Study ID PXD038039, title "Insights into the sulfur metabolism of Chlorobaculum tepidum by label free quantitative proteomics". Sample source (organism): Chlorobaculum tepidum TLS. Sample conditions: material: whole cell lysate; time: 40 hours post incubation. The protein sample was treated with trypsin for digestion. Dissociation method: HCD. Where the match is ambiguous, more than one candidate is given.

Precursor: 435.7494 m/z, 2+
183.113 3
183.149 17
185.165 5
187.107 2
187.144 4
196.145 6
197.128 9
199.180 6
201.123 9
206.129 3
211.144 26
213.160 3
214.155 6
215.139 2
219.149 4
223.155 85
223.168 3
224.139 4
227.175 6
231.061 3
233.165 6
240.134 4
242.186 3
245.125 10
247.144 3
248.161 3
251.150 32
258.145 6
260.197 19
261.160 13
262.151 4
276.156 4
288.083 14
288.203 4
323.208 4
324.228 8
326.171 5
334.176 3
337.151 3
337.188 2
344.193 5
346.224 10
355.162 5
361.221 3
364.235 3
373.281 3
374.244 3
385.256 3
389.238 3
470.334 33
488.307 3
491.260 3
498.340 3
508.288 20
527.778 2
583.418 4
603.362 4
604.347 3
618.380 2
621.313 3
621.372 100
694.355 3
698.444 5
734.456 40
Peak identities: 260.20 is y_2, 373.28 is y_3, 470.33 is y_4, 583.42 is y_5, 698.44 is y_6, 288.08 is b_3, 242.19 is y_2-H2O
Likeliest peptide: GDDIPIIK (0.85) or something unlisted (0.15)
Modifications: none
Mass error: -1.8 ppm
Bond coverage: 5 of 7
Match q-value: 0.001
From protein: Elongation factor Tu (tuf, Q8KAH0)
Position in protein: 164-171
Observed mass: 869.484 Da
Specificity: one end was not made by the enzyme
Stretches of unproven order: G1-D2, I7-K8